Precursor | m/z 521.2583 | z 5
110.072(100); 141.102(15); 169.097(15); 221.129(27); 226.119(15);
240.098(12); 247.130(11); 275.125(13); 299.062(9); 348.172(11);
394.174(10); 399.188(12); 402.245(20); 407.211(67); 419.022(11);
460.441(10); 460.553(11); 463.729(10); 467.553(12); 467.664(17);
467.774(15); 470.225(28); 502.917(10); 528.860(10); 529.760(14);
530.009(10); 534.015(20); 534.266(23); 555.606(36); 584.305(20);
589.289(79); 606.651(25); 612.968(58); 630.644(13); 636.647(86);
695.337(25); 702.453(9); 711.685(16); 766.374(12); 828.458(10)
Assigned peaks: 110.07 -> immonium H; 141.10 -> a2; 169.10 -> b2; 226.12 -> int PQ; 399.19 -> int PVSD; 407.21 -> y6++; 470.23 -> b5; 502.92 -> y12+++; 555.61 -> y14+++; 589.29 -> y15+++; 612.97 -> y16+++; 636.65 -> y17+++; 695.34 -> b7; 711.69 -> y19+++; 766.37 -> b8
Best candidate: APVSDPQAATSAHPSSREPRPC[Carbamidomethyl]QR [fairly confident, 90%]
Modifications: carbamidomethylation on C22
Monoisotopic mass: 2601.2466 Da
Precursor mass error: +3.3 ppm
Cleavages seen: 8 of 23
Organism: Homo sapiens
Measured neutral mass: 2601.255 Da

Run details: The sample was obtained from Homo sapiens. The sample: strain: U2OS; material: cells; method: Q Exactive HF; fraction: F5. The digesting enzyme was trypsin. The experiment used HCD for fragmentation.